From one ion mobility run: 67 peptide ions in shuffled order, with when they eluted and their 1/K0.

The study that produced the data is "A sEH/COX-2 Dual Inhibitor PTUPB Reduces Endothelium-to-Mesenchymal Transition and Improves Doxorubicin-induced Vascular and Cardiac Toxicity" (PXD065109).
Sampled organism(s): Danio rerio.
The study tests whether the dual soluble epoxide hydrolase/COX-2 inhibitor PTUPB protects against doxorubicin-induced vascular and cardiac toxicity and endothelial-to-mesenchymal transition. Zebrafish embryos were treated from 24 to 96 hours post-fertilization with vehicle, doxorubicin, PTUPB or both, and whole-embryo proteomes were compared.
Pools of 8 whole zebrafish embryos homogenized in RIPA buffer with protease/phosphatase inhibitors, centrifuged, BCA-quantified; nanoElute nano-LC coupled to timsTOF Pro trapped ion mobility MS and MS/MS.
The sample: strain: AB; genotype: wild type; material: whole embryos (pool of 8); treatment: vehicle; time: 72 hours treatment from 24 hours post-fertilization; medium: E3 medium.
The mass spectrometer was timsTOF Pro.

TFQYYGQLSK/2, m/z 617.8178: 60.0 min, 1/K0 0.918
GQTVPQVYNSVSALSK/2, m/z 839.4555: 60.5 min, 1/K0 1.040
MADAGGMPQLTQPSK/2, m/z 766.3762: 53.4 min, 1/K0 0.979
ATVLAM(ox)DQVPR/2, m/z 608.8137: 53.0 min, 1/K0 0.874
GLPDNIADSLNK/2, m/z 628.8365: 61.8 min, 1/K0 0.890
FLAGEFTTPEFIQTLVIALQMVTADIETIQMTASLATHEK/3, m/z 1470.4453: 70.6 min, 1/K0 1.418
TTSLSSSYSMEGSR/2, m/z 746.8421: 51.8 min, 1/K0 0.964
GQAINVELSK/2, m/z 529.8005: 53.1 min, 1/K0 0.816
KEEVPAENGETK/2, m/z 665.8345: 18.1 min, 1/K0 0.872
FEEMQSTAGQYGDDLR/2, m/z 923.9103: 54.1 min, 1/K0 1.076
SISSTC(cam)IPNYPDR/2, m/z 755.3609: 52.8 min, 1/K0 0.951
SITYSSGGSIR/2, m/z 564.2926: 52.3 min, 1/K0 0.837
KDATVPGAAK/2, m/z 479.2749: 17.1 min, 1/K0 0.782
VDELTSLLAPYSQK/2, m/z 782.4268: 67.1 min, 1/K0 1.003
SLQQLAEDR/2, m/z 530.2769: 56.3 min, 1/K0 0.839
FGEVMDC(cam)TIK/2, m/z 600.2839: 63.6 min, 1/K0 0.872
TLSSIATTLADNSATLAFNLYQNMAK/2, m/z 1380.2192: 68.5 min, 1/K0 1.369
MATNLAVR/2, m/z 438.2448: 55.6 min, 1/K0 0.763
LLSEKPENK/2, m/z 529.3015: 19.1 min, 1/K0 0.816
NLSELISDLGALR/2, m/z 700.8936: 68.2 min, 1/K0 0.992
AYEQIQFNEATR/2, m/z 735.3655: 54.2 min, 1/K0 0.968
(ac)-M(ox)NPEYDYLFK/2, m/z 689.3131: 54.2 min, 1/K0 0.951
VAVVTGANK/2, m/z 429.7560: 20.8 min, 1/K0 0.734
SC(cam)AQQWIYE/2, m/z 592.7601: 47.5 min, 1/K0 0.862
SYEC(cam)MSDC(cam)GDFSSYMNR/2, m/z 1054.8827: 56.6 min, 1/K0 1.104
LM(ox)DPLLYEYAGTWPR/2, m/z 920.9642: 67.4 min, 1/K0 1.102
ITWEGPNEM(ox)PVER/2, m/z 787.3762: 57.9 min, 1/K0 0.979
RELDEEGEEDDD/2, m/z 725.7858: 19.9 min, 1/K0 0.899
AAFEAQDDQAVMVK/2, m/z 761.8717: 55.5 min, 1/K0 0.994
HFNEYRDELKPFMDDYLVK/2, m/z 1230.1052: 70.0 min, 1/K0 1.267
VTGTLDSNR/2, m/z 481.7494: 18.8 min, 1/K0 0.782
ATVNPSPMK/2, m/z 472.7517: 51.7 min, 1/K0 0.770
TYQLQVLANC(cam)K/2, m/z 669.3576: 63.0 min, 1/K0 0.932
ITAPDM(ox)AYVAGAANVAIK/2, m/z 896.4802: 61.9 min, 1/K0 1.085
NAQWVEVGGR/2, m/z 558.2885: 57.6 min, 1/K0 0.816
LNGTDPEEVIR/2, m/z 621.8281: 54.4 min, 1/K0 0.885
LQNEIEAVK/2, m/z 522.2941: 52.7 min, 1/K0 0.864
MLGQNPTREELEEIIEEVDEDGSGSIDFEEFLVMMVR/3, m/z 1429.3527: 69.4 min, 1/K0 1.147
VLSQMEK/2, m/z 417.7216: 21.5 min, 1/K0 0.739
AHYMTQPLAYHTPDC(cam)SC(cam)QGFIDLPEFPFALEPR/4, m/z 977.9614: 69.1 min, 1/K0 0.921
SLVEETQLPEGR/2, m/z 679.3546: 56.0 min, 1/K0 0.932
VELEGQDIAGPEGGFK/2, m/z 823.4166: 60.4 min, 1/K0 1.008
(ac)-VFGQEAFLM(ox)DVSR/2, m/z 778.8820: 64.9 min, 1/K0 1.023
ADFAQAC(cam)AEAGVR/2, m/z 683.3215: 52.3 min, 1/K0 0.920
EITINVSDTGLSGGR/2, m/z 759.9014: 60.7 min, 1/K0 0.984
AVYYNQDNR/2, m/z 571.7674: 20.9 min, 1/K0 0.844
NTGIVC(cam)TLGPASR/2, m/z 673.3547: 58.6 min, 1/K0 0.910
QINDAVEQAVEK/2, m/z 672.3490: 52.1 min, 1/K0 0.925
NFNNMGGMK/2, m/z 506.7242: 53.7 min, 1/K0 0.796
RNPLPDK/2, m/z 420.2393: 18.6 min, 1/K0 0.740
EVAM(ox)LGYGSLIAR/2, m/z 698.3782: 67.0 min, 1/K0 0.945
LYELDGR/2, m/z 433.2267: 55.9 min, 1/K0 0.783
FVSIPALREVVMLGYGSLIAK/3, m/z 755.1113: 69.9 min, 1/K0 1.015
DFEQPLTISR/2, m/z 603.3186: 60.1 min, 1/K0 0.872
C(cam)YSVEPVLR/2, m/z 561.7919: 65.0 min, 1/K0 0.890
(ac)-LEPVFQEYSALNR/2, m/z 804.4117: 64.2 min, 1/K0 1.038
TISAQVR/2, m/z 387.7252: 21.0 min, 1/K0 0.734
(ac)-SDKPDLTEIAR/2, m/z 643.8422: 54.9 min, 1/K0 0.917
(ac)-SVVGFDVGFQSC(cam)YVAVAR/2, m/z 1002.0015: 65.6 min, 1/K0 1.219
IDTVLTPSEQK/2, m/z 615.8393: 53.7 min, 1/K0 0.892
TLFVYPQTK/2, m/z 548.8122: 67.0 min, 1/K0 0.860
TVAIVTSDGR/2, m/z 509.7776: 52.5 min, 1/K0 0.819
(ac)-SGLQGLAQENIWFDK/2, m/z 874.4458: 65.1 min, 1/K0 1.108
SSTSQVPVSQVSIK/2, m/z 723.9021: 52.7 min, 1/K0 0.947
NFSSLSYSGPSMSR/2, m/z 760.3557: 60.8 min, 1/K0 0.973
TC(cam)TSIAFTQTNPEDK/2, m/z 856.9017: 53.0 min, 1/K0 1.030
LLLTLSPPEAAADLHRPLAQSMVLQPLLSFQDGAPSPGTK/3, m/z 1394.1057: 69.3 min, 1/K0 1.233